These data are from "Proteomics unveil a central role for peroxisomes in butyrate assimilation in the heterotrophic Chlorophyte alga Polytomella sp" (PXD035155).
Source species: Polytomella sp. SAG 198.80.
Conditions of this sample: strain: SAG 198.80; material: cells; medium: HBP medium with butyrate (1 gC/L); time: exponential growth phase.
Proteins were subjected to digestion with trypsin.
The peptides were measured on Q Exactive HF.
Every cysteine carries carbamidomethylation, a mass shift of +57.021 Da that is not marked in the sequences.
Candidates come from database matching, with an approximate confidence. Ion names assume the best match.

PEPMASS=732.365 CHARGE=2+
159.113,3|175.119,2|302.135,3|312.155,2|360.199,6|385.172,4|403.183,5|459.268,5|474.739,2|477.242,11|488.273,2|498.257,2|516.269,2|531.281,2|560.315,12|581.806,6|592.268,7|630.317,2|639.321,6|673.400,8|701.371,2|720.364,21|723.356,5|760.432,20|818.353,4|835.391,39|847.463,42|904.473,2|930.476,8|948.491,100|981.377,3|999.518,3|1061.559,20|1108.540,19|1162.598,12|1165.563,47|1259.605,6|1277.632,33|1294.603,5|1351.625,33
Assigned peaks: 175.119 is y(1) +R | 477.242 is y(4) +SNT | 592.268 is y(5) +D | 720.364 is y(6) +K | 835.391 is y(7) +D | 474.739 is y(8) 2+ +L | 1061.559 is y(9) +L | 531.281 is y(9) 2+ | 1162.598 is y(10) +T | 581.806 is y(10) 2+ | 1277.632 is y(11) +D | 639.321 is y(11) 2+ | 302.135 is b(3) +SVD | 403.183 is b(4) +T | 516.269 is b(5) +L | 630.317 is y(11)-H2O 2+ | 385.172 is b(4)-H2O | 498.257 is b(5)-H2O | 159.113 is a(2) | 488.273 is a(5)
Peptide candidates:
  SVDTLLDKDSNTR (0.90)
Monoisotopic mass: 1462.7264 Da | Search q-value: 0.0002 | Protein: Eukaryotic translation initiation factor 2 subunit beta (PPAR00522_LOCUS9872, A0A7S0V415) | Stretches of unproven order: S1-V2, S10-T12